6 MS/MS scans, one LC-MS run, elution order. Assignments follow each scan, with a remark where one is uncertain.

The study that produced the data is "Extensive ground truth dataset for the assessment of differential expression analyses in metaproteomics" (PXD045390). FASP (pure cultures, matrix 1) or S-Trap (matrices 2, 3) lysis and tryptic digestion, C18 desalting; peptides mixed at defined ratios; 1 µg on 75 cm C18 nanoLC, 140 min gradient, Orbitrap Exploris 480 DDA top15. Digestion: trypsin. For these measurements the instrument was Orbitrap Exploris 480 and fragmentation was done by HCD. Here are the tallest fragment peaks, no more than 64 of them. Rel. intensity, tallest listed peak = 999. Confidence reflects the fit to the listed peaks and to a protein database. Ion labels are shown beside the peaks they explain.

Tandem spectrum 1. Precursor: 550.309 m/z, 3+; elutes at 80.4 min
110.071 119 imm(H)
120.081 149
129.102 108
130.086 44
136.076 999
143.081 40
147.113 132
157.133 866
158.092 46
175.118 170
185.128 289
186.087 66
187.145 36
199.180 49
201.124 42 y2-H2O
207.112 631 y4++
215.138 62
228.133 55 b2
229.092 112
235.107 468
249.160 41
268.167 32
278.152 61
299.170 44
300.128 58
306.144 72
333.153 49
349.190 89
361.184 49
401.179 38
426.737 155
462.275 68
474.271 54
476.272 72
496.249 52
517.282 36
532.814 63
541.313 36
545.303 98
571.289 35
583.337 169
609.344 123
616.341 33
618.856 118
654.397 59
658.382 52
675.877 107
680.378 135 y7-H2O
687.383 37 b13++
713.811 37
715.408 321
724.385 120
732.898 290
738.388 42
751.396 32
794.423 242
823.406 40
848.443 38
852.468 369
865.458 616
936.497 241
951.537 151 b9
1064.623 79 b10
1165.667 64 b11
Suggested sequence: VQPGM[Oxidation]PVIILTAHGSI
Probability: 30%

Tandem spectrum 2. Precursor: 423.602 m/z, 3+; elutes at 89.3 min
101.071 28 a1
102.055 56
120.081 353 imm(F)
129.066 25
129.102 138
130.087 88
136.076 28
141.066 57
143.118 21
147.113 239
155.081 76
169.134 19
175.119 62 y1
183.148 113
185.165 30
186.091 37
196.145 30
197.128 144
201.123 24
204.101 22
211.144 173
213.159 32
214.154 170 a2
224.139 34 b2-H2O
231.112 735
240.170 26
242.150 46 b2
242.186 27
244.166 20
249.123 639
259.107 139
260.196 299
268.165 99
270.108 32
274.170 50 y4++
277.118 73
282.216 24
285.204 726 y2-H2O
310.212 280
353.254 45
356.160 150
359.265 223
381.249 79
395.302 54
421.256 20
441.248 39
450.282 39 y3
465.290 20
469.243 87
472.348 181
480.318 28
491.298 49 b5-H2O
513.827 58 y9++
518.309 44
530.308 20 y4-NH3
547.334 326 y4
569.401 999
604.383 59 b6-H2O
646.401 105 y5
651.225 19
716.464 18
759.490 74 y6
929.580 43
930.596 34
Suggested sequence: QLPGLIVPFKR as its M+1 isotope
Probability: 99%
Modifications: none | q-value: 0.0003

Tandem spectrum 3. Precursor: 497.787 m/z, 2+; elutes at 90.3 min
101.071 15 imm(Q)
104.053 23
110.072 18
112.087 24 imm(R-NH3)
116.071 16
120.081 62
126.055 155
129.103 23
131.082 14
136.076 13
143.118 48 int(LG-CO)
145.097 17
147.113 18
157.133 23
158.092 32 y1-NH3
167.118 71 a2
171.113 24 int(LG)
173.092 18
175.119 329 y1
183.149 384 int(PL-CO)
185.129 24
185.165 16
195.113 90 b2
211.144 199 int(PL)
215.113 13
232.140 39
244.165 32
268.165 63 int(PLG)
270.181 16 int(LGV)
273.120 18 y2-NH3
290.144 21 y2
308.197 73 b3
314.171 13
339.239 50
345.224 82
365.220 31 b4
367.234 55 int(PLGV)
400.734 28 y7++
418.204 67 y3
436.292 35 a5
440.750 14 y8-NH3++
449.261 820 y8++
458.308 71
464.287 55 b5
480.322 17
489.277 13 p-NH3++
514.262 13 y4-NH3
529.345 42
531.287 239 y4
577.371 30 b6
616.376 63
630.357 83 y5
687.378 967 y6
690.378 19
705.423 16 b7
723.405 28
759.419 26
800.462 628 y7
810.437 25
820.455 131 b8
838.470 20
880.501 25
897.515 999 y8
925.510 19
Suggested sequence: PPLGVLQDR
Probability: 99%
Modifications: none | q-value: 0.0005

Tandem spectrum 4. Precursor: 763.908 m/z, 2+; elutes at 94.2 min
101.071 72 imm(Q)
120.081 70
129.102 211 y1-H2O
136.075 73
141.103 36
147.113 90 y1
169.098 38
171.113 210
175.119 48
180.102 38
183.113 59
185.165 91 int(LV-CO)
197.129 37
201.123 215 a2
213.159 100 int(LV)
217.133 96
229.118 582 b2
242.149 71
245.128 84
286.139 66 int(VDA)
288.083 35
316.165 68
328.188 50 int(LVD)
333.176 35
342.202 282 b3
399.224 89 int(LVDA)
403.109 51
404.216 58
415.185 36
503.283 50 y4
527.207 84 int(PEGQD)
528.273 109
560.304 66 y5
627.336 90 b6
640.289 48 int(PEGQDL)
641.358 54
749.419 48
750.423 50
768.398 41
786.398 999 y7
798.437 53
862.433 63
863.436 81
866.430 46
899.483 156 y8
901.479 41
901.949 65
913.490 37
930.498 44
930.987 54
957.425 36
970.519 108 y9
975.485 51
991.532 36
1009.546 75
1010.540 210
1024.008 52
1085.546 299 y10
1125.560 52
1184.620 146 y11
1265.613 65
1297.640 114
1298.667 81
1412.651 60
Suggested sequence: VELVDAIPEGQDLK as its M+1 isotope
Probability: 99%
Modifications: none | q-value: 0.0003

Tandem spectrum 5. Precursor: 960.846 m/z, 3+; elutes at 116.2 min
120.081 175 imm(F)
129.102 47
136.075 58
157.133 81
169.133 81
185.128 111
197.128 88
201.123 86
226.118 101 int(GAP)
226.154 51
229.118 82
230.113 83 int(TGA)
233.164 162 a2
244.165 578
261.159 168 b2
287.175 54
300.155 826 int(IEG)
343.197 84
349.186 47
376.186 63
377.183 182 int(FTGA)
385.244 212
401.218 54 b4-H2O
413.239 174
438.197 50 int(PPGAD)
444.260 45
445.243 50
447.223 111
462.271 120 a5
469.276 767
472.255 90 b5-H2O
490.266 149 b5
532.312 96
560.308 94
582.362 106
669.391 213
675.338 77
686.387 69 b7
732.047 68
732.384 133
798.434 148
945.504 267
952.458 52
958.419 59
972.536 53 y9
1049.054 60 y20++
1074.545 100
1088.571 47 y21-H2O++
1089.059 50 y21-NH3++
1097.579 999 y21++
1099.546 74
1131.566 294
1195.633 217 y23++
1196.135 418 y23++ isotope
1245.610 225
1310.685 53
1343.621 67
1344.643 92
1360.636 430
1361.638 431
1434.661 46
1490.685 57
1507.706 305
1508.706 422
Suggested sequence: IFTGAPVPPGADSVLLQEDAEKIEGGIR as its M+1 isotope
Probability: 60%

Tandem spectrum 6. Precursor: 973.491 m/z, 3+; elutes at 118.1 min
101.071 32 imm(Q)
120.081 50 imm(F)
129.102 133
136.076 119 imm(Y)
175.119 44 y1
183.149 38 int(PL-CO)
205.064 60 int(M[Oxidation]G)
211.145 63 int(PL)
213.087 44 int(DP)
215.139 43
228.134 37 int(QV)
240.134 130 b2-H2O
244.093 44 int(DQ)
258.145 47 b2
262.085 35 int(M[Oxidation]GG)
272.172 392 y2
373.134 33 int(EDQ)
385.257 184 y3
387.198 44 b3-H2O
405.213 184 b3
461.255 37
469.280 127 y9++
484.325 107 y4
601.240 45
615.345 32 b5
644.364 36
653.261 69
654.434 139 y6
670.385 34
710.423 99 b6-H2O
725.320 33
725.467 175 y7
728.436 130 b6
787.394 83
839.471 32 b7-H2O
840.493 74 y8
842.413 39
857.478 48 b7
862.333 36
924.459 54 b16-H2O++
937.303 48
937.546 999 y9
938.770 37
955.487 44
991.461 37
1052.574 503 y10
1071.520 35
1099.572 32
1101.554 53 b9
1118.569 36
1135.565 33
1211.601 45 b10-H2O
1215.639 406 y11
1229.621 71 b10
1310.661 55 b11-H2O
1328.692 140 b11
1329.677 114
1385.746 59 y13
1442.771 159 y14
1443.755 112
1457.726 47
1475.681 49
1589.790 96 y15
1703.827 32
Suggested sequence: EKFPLIEEDQVM[Oxidation]GGLYDPDAGLVIPR as its M+1 isotope
Probability: 99%
Modifications: oxidation on M12 | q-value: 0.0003